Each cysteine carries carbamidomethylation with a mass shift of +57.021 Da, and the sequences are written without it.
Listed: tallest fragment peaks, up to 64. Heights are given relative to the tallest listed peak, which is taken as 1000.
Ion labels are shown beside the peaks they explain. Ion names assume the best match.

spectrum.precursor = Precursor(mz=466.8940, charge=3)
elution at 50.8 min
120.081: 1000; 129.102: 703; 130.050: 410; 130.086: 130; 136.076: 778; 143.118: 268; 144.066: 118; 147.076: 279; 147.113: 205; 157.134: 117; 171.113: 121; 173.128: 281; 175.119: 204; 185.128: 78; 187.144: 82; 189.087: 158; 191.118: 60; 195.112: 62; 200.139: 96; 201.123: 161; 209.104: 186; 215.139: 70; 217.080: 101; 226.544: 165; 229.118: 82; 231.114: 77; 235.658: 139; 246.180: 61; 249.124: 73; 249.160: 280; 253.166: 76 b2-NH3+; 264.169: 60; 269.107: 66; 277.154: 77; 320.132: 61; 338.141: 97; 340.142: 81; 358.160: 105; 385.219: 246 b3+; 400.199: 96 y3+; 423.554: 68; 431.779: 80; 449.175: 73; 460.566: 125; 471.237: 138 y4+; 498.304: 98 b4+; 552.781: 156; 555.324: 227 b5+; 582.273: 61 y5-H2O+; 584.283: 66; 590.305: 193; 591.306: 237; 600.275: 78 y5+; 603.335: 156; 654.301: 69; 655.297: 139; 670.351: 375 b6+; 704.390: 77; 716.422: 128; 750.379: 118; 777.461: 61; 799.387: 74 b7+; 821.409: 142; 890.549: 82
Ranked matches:
1. LRDLGDEEAHML - 90%
Formula: C58H95N17O21S
Precursor mass error: -0.5 ppm
Intensity explained: 14%
Source protein: Lysine--tRNA ligase (lysS, H9UDF1)
Measured neutral mass: 1397.660 Da
Cleavage: one end was not made by the enzyme
Order taken from the database: L1-D3, H10-L12

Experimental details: Sample organism: Fervidobacterium pennivorans DSM 9078. Experimental condition: strain: DSM 9078; genome: CP003260. Enzymatic digestion was performed using trypsin. Mass spectrometer: Orbitrap Exploris 480.